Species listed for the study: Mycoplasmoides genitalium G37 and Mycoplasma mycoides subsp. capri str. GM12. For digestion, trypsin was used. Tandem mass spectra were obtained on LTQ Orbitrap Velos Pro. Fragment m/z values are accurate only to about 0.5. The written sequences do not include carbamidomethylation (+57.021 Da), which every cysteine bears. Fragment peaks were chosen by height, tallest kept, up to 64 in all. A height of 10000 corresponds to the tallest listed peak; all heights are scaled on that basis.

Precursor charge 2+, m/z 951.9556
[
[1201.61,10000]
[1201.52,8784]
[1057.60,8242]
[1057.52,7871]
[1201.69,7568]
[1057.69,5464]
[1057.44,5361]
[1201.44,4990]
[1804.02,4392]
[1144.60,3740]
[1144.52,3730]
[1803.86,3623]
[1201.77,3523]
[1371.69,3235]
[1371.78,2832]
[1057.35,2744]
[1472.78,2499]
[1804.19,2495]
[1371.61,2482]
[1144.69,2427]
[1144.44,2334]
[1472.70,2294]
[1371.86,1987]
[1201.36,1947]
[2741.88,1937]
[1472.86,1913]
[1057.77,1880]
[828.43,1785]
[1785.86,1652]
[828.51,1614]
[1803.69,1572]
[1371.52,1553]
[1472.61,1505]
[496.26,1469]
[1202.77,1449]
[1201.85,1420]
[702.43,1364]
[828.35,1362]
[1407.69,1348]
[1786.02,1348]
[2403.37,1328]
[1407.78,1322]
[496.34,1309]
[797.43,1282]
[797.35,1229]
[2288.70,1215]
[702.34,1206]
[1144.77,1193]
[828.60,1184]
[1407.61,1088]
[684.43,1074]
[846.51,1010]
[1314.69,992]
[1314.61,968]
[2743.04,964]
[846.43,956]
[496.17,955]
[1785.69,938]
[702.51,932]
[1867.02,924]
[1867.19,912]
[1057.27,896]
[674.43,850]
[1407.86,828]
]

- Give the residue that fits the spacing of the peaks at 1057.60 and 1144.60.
  The gap equals 87.00 and corresponds to serine (S), which has a residue mass of 87.03.

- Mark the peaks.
    496.26 y4
  674.43 a7
  684.43 b7-H2O
  702.43 b7
  797.43 y6
  828.43 b9-H2O
  846.51 b9
  1057.60 y8
  1144.60 y9
  1201.61 y10
  1314.69 y11
  1371.69 y12
  1407.69 b13
  1472.78 y13
  1785.86 y16-H2O
  1804.02 y16

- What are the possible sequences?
  - VPSFTGLGSPYWDSFSR: 0.99

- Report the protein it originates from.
  Glycerol kinase (glpK, Q6MTY7, Mycoplasma mycoides), residues 349 to 365.

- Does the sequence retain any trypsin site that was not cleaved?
  None present.

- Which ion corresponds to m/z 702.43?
  Identity of m/z 702.43: b7 - the first 7 residues (VPSFTGL), charge 1+.

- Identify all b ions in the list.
  b7, b9 and b13.